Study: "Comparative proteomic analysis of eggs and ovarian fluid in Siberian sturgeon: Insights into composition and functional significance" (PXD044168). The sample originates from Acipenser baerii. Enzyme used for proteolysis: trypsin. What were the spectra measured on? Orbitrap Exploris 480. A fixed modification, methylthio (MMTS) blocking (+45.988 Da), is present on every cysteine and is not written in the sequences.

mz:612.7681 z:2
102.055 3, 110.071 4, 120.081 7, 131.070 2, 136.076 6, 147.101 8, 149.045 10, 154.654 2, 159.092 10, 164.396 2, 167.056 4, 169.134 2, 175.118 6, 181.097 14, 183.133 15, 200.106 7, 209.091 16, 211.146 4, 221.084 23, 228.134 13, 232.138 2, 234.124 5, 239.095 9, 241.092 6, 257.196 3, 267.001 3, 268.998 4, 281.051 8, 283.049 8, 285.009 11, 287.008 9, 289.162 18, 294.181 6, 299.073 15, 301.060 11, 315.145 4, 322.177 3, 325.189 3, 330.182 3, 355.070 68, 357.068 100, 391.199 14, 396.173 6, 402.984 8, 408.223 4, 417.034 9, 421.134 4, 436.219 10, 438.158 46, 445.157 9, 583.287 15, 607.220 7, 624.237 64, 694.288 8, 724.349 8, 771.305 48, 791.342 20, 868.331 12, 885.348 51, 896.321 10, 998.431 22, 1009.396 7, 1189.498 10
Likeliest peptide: EPLNFWCGGR
P(correct): 99%
Competing matches: n/a
Modifications: only the fixed ones
Intensity explained: 41%
Bond coverage: 8 of 9
Peaks accounted for:
mz,ion
102.055,a1
120.081,immonium F
159.092,immonium W
175.118,y1
209.091,b2-H2O
211.146,PL internal
228.134,LN internal
232.138,y2
289.162,y3
322.177,b3-H2O
325.189,PLN internal
421.134,y4-NH3
436.219,b4-H2O
438.158,y4
583.287,b5-H2O
624.237,y5
771.305,y6
885.348,y7
998.431,y8